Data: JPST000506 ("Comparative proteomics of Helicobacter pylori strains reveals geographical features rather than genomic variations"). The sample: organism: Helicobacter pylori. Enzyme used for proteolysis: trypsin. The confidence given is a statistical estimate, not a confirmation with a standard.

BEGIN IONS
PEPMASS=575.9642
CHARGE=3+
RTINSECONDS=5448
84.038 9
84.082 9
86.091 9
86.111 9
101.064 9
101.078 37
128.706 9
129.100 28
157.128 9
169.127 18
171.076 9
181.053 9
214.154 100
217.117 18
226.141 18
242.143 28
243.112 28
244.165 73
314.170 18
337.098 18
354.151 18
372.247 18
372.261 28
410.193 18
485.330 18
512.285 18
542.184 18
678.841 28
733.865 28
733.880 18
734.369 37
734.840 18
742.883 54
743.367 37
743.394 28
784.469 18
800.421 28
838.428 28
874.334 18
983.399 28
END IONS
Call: (+57.02)-ALQNQSDQNNAIKPK (prob. 30%)
Observed mass: 1724.871 Da
Labelled peaks: 84.082 -> imm. K-NH3, 129.100 -> y1-H2O, 214.154 -> a2, 242.143 -> b2, 243.112 -> int QN, 244.165 -> y2, 372.261 -> y3, 485.330 -> y4, 678.841 -> y12++, 733.865 -> y13-H2O++, 734.369 -> y13-NH3++, 742.883 -> y13++, 743.394 -> y13++ isotope, 784.469 -> y7